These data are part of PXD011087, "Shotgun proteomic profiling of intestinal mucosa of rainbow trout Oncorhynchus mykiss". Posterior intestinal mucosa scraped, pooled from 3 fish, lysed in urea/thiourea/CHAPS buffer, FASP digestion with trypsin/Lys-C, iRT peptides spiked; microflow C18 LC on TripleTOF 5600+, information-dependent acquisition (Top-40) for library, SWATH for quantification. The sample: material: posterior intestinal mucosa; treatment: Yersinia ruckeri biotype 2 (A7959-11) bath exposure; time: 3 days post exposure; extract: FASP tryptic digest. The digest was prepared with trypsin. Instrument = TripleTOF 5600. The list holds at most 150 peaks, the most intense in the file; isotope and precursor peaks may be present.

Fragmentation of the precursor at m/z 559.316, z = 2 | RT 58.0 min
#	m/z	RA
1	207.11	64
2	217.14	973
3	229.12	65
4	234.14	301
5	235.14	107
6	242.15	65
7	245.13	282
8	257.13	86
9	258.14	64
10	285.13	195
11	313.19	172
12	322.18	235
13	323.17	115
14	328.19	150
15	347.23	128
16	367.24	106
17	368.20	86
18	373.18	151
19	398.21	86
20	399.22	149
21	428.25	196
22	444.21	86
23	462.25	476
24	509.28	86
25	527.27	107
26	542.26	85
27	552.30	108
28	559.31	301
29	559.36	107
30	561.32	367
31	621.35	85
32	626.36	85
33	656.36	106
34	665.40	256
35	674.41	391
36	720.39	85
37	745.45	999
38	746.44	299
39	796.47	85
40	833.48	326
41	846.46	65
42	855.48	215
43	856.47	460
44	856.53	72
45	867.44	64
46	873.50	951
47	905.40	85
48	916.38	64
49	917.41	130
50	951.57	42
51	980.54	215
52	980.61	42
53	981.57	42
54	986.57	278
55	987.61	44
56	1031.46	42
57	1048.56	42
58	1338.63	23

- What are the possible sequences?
  1) MLQALVDISK: high, 99%

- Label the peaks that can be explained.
  234.14 [y(2)] | 347.23 [y(3)] | 462.25 [y(4)] | 561.32 [y(5)] | 674.41 [y(6)] | 745.45 [y(7)] | 873.50 [y(8)] | 986.57 [y(9)] | 245.13 [b(2)] | 373.18 [b(3)] | 444.21 [b(4)] | 855.48 [y(8)-H2O] | 856.47 [y(8)-NH3] | 428.25 [y(8)-H2O++] | 867.44 [b(8)-NH3] | 217.14 [a(2)] | 399.22 [int. ALVD] | 235.14 [y(2) M+1]

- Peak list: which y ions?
  y2, y3, y4, y5, y6, y7, y8 and y9.